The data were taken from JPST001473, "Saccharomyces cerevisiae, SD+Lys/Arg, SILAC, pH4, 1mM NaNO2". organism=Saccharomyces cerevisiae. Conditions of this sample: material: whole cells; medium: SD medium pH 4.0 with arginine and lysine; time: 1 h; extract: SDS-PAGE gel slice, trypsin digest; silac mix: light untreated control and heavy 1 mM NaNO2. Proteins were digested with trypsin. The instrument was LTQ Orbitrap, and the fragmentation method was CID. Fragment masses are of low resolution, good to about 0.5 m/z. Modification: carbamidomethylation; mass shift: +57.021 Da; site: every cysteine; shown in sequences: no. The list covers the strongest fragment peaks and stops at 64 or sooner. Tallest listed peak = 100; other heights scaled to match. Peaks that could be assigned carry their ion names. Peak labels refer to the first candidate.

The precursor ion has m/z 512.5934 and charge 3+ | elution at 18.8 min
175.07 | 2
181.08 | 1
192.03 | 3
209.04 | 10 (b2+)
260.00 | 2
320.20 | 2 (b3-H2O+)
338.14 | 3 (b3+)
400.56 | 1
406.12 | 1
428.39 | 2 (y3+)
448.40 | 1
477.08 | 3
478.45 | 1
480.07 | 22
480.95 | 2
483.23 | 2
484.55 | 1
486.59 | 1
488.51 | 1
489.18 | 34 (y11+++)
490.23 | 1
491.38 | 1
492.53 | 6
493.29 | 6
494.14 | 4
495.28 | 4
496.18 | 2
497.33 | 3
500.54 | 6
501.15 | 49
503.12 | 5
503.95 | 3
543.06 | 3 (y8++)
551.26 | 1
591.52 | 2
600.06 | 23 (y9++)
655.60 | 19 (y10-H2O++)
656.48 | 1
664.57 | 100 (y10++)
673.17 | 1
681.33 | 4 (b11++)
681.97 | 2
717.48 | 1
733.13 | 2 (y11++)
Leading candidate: AHENVWFSHPRR (confident, 99%)
Formula: C69H98N24O17
Theoretical neutral mass: 1534.7542 Da
Precursor mass error: +2.7 ppm
Bond coverage: 6 of 11
Observed mass: 1534.758 Da
Order not fixed by the main ion series: V5-H9, P10-R11